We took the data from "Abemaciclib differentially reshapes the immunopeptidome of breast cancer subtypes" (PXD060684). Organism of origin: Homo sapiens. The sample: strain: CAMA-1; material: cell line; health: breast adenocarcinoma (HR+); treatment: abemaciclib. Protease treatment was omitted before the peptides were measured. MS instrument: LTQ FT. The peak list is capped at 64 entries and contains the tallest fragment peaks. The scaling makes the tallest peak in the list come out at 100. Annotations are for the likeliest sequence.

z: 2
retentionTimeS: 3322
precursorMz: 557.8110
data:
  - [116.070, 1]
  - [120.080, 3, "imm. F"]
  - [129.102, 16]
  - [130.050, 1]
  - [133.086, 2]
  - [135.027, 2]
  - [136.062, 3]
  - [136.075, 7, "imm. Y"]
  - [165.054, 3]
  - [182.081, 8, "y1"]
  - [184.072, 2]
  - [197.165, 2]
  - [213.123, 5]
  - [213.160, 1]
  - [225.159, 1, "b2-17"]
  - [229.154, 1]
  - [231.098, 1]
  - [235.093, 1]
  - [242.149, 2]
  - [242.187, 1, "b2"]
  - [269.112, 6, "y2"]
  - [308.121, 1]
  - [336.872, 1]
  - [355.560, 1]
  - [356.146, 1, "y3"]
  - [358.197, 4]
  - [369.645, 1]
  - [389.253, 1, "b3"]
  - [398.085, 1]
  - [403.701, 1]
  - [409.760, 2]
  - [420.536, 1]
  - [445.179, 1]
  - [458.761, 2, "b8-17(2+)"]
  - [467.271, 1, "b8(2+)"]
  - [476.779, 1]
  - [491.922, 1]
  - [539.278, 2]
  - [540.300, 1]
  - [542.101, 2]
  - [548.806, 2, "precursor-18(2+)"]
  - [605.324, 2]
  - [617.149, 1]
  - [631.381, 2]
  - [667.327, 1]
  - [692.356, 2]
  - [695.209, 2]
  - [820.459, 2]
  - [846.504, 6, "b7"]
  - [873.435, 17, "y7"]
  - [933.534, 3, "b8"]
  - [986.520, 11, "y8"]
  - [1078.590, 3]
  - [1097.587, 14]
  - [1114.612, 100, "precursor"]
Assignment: KIFKELSSY
Conf.: confident
Close rivals: nothing close
Mods: none
Calculated mass: 1113.6070 Da
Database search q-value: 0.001
Measured neutral mass: 1113.607 Da